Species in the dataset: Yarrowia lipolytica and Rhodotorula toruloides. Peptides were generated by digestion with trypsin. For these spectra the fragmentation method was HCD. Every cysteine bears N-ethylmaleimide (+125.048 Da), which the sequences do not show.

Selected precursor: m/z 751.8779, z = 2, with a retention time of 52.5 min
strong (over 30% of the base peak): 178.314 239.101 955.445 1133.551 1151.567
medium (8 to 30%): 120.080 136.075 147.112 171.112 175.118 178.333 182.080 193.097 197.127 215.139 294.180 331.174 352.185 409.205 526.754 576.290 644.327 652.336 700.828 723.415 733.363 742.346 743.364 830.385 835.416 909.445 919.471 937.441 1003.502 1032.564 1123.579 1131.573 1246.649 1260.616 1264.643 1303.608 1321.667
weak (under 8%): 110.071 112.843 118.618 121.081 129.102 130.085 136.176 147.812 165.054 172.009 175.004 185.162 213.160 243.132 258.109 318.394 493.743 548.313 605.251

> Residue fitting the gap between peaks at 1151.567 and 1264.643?
The two peaks differ by 113.076; this matches leucine or isoleucine (L/I), residue mass 113.084.

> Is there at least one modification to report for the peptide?
No reportable modification.

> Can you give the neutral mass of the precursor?
Subtract 1.00728 from the m/z and multiply the result by 2: 1501.741 Da.

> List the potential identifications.
ELEQSRPDPVLGY
ID confidence: firm, 99%
Lower-ranked matches: -

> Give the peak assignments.
y1 182.080 | y2 239.101 | y3 352.185 | y10 1131.573 | y11 1260.616 | b2 243.132 | b6 743.364 | b8 955.445 | b9^2+ 526.754 | b10 1151.567 | b10^2+ 576.290 | b11 1264.643 | b12 1321.667 | b8-H2O 937.441 | b10-H2O 1133.551 | b12-H2O^2+ 652.336 | a2 215.139 | LG internal 171.112 | VL-CO internal 185.162 | PV internal 197.127 | VL internal 213.160 | EQ internal 258.109 | PDPV internal 409.205 | imm Y 136.075

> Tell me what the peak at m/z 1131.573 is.
The peak at m/z 1131.573 is the ion y10, which here means the last 10 residues (QSRPDPVLGY), charge 1+.